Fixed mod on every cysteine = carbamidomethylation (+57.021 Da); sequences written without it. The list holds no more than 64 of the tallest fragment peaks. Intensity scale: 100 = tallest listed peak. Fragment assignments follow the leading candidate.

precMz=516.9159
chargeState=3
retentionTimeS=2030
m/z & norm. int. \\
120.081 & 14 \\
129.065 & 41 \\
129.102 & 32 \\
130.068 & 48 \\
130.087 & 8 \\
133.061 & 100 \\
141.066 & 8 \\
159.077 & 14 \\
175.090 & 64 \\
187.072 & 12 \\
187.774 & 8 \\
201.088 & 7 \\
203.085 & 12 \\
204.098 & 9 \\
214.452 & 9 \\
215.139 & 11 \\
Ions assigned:
  133.061 y2 +GG
  204.098 y3 +A
  203.085 b2 +MA
  175.090 a2
  129.065 internal AG
  159.077 internal AD-CO
  187.072 internal AD
  201.088 internal AE
What it could be:
1. MADSIRDKDAELAGG: 60%

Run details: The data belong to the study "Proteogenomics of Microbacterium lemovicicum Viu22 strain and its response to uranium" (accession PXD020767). Source species: Microbacterium sp. LEw-1055. Experimental condition: strain: Viu22. Protein cleavage by trypsin. Data acquired on Q Exactive HF.